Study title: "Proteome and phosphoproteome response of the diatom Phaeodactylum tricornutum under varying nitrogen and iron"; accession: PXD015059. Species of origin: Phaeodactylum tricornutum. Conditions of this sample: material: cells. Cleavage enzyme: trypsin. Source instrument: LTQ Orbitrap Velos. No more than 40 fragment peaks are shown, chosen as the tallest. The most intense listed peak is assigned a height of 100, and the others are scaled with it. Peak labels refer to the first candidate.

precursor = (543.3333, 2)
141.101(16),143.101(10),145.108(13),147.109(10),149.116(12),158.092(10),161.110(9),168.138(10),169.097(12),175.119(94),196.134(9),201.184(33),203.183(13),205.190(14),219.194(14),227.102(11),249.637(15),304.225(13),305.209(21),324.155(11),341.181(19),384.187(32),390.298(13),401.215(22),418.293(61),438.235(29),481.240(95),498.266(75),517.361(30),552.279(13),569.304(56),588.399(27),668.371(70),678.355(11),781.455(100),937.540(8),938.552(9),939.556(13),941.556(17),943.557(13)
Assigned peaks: 175.119 y1+ +R; 401.215 y3+ +PE; 498.266 y4+ +P; 249.637 y4++; 569.304 y5+ +A; 668.371 y6+ +V; 418.293 b1+ +(itraq8)-I; 517.361 b2+ +V; 588.399 b3+ +A; 158.092 y1-NH3+; 384.187 y3-NH3+; 481.240 y4-NH3+; 552.279 y5-NH3+; 390.298 a1+; 141.101 internal-AP-CO; 169.097 internal-AP; 227.102 internal-PE; 324.155 internal-PPE
Best candidate: (itraq8)-IVAPPER
Confidence in the match: 0.95
Other possibilities: n/a
Elemental formula: C42[13C]7H84N13[15N]O13
Theoretical neutral mass: 1084.6547 Da
Bond coverage: 5 of 6
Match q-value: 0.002
Observed mass: 1084.652 Da
Residues the ladder does not order: P5-E6